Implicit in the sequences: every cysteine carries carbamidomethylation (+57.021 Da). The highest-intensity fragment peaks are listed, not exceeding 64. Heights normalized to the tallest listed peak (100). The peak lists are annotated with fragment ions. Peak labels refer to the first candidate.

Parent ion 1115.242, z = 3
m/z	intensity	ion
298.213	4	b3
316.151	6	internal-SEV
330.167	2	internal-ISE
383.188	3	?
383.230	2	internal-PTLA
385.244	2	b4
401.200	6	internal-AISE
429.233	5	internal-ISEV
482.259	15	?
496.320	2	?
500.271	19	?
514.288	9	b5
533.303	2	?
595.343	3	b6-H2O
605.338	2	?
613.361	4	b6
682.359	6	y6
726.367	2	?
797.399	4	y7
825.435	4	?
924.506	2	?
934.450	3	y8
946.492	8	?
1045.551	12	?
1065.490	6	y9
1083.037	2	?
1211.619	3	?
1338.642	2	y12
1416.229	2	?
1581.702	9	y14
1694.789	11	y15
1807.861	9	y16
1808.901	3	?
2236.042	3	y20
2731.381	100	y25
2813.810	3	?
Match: LAISEVPTLAIDDVVILENSSVMHDEAVAHR (90%)
Mods: none | Molecular formula: C145H239N39O49S | Matched intensity: 70% | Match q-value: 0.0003 | Source protein: DNA-directed RNA polymerase subunit Rpo3 (rpoD, A0A060HFP5) | Position in protein: 34-64 | Protein's organism: Nitrososphaera viennensis | Observed mass: 3342.704 Da | Residues whose order the peaks leave open: L1-I3, P7-I11, D12-V15, E18-N19, S20-V22, E26-R31

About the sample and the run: This one is from Nitrososphaera viennensis EN76. Experimental condition: strain: EN76; material: cells; treatment: copper limitation (TETA chelator); time: 13 days; extract: TRIzol protein extract. Protease for the digest: trypsin. The experiment used Q Exactive Plus as its mass spectrometer. The peak lists were processed by MaxQuant, which moves fragments of known charge to their 1+ m/z.